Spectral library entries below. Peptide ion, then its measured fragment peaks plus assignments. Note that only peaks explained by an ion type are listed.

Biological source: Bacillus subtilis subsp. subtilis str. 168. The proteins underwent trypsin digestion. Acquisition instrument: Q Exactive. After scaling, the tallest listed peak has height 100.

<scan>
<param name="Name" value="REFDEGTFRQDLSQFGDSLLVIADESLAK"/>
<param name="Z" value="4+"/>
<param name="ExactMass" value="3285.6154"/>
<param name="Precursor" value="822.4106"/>
<mass>101.0715 120.0810 129.1024 130.0861 147.1128 157.1335 185.1284 185.1650 201.1232 203.0662 205.0982 213.1602 216.0975 218.1504 242.0767 245.0765 260.0873 300.1556 320.1230 331.2344 403.1493 407.1546 418.2671 529.2932 547.3116 548.2430 662.3367 733.3752 747.8584 782.3709 846.4607 945.5229 1058.6112 1106.0052 1171.5439 1381.6107 1709.7871 1856.8473 1913.8649 2028.9003 2097.9224 2229.0186 2441.1501</mass>
<intensity>3.9 65.1 16.2 8.7 20.0 5.9 5.0 36.1 11.3 4.6 3.3 12.2 6.1 17.4 6.2 4.4 6.8 3.8 6.9 5.6 4.3 5.5 17.3 3.5 18.6 27.1 43.0 73.8 13.2 3.8 100.0 86.4 24.9 3.6 15.5 15.2 41.6 14.7 8.2 44.1 68.3 62.2 24.3</intensity>
<label>"immonium Q" "immonium F" "y1-H2O" "y1-NH3" "y1" "int(IA-CO)" "int(IA)" "int(LV-CO)" "y2-NH3" "int(DS)" "int(FG)" "int(LV)" "int(SQ)" "y2" "int(GDS-H2O)" "int(DE)" "int(GDS)" "int(IAD)" "int(FGD)" "y3" "int(DEGT)" "int(FGDS)" "y4" "y5-H2O" "y5" "b4" "y6" "y7" "b12^2" "b13-H2O^2" "y8" "y9" "y10" "b19-H2O^2" "b20^2" "b11" "b14" "b15" "b16" "b17" "b18-H2O" "b19" "b21"</label>
</scan>
Confidence in the match: firm, 99%

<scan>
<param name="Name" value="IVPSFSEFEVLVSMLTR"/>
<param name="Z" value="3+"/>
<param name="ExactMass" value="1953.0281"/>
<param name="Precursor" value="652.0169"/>
<mass>102.0556 104.0528 120.0811 157.0972 158.0923 159.1129 167.0816 175.1191 185.0926 185.1650 187.1076 207.1132 213.1599 215.1387 219.0798 235.1079 259.1392 276.1669 277.1180 314.1498 318.1487 332.1613 346.1404 364.1497 372.2249 376.1882 389.2510 419.1936 493.1946 520.2948 548.2362 589.3121 607.3240 688.3790 695.3052 706.3923 819.4767 918.5477 1018.4831 1036.4966 1047.5861 1135.5656 1194.6589 1323.7072 1410.7355 1557.8073</mass>
<intensity>8.7 3.0 29.5 5.5 1.9 1.9 7.3 15.1 9.1 86.2 3.0 2.6 32.7 2.3 2.8 1.6 7.6 13.5 9.9 10.8 1.7 7.3 2.2 5.4 3.8 3.1 16.9 6.1 4.4 23.6 17.0 1.9 100.0 2.3 10.3 84.6 50.0 19.4 3.5 18.4 11.5 3.2 13.3 3.5 6.2 2.6</intensity>
<label>"immonium E" "immonium M" "immonium F" "int(PS-CO)" "y1-NH3" "int(VS-CO)" "int(PS-H2O)" "y1" "int(PS)" "a2" "int(VS)" "int(SF-CO)" "b2" "int(LT)" "int(SM)" "int(SF)" "y2-NH3" "y2" "int(EF)" "int(PSF-H2O)" "int(VSM)" "int(PSF)" "int(FSE-H2O)" "int(FSE)" "y3-NH3" "int(FEV)" "y3" "int(PSFS)" "int(SEFE)" "y4" "int(PSFSE)" "y5-H2O" "y5" "y6-H2O" "int(PSFSEF)" "y6" "y7" "y8" "b9-H2O" "b9" "y9" "b10" "y10" "y11" "y12" "y13"</label>
</scan>
Confidence in the match: firm, 99%

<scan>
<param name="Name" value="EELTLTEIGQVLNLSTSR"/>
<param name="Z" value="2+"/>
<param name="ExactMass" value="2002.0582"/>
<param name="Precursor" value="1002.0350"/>
<mass>215.1380 259.0917 363.1966 372.1725 450.2328 455.2159 473.2220 1017.5492 1074.5902 1187.6621 1316.7104 1417.7407</mass>
<intensity>15.2 31.0 13.8 8.6 20.9 18.7 15.0 11.0 100.0 58.7 34.1 43.9</intensity>
<label>"int(LT)" "b2" "y3" "b3" "y4" "b4-H2O" "b4" "y9" "y10" "y11" "y12" "y13"</label>
</scan>
Confidence in the match: firm, 99%

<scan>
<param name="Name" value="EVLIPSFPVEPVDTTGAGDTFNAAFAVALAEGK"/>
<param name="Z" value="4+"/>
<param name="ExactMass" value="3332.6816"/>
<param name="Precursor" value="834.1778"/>
<mass>102.0550 120.0811 129.0663 129.1027 130.0865 147.1129 167.0814 169.1339 171.1129 183.1495 185.0922 186.0888 191.1188 197.1284 201.1233 203.1021 204.1342 211.1077 211.1444 217.0821 219.1135 227.1027 229.1181 262.1181 301.1128 312.1550 314.1498 315.1649 324.1917 326.1714 332.1603 333.1755 342.2024 404.2156 427.2918 437.2762 455.2859 517.2976 528.2814 588.3385 657.3255 687.4027 758.4389 786.4432 905.5070 976.5427 1161.6219 1308.6888</mass>
<intensity>3.5 76.1 6.1 7.2 6.3 7.5 4.8 21.0 5.0 15.6 4.6 3.7 6.7 14.4 29.5 12.5 19.8 6.6 8.5 3.5 6.2 5.7 62.6 6.9 4.2 10.9 8.4 12.5 18.2 24.3 6.7 12.0 100.0 20.0 8.0 4.5 23.4 13.0 7.4 24.5 24.6 28.9 27.8 5.6 44.9 25.9 15.0 5.5</intensity>
<label>"a1" "immonium F" "int(GA)" "y1-H2O" "y1-NH3" "y1" "int(PS-H2O)" "int(PV-CO)" "int(AV)" "int(IP-CO)" "int(PS)" "int(NA)" "int(AF-CO)" "int(PV)" "a2" "int(TT)" "y2" "b2-H2O" "int(IP)" "int(DT)" "int(AF)" "int(EP)" "b2" "int(FN)" "int(GAGD)" "int(PVD)" "int(PSF-H2O)" "y3-H2O" "b3-H2O" "int(PVE)" "int(PSF)" "y3" "b3" "y4" "a4" "b4-H2O" "b4" "y5" "int(PSFPV)" "y6" "int(PSFPVE)" "y7" "y8" "b7" "y9" "y10" "y12" "y13"</label>
</scan>
Confidence in the match: firm, 99%